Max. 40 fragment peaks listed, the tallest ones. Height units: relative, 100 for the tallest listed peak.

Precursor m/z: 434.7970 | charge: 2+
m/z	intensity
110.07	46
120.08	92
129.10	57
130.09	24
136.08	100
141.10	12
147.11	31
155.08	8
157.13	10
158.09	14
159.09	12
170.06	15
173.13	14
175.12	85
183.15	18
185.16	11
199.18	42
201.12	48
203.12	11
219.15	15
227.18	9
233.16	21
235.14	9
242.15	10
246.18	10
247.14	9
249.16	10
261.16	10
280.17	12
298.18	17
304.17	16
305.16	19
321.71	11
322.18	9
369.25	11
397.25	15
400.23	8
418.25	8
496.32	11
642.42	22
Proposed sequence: ILPSLVVK (prob. 85%)
Calculated mass: 867.5793 Da | Precursor mass error: +0.1 ppm | Bonds covered: 3 of 7 | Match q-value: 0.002
Assigned peaks: y1-H2O at 129.10, y1-NH3 at 130.09, y1 at 147.11, a2 at 199.18, b2 at 227.18, y2 at 246.18, y6^2 at 321.71, y7-H2O^2 at 369.25, y6 at 642.42

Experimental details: Sample species: Drosophila melanogaster. Protein digestion was performed with trypsin. Setup: Q Exactive, HCD.